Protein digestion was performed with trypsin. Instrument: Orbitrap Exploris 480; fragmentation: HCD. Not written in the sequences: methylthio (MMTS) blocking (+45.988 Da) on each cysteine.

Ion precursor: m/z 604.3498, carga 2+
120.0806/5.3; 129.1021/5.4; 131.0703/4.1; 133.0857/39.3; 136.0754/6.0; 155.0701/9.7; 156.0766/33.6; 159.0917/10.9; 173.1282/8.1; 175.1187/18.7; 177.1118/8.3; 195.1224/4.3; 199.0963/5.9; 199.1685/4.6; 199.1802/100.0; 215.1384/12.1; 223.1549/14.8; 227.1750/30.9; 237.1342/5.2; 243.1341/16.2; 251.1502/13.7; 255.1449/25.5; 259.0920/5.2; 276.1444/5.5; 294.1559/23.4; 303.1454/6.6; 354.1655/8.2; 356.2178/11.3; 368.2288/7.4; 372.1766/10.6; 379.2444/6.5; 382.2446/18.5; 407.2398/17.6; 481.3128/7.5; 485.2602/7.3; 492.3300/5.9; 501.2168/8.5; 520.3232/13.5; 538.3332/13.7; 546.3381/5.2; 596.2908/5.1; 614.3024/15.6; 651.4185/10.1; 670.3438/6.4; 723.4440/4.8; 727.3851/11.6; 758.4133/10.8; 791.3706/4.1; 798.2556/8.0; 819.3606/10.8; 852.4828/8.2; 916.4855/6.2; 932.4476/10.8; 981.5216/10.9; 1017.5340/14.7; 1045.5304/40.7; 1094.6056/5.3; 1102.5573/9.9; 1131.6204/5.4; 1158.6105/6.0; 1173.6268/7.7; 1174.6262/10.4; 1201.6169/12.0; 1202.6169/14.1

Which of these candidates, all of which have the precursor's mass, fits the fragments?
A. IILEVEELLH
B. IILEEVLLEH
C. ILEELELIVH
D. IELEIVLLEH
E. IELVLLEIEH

Pick C, ILEELELIVH.

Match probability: 99%
Peak identities: 156.0766 -> y1 | 199.1802 -> a2 | 227.1750 -> b2 | 237.1342 -> y2-H2O | 255.1449 -> y2 | 354.1655 -> int(LEE-H2O) | 356.2178 -> b3 | 368.2288 -> y3 | 372.1766 -> int(LEE) | 481.3128 -> y4 | 485.2602 -> b4 | 501.2168 -> int(EELE) | 723.4440 -> y6 | 727.3851 -> b6 | 852.4828 -> y7 | 981.5216 -> y8 | 1094.6056 -> y9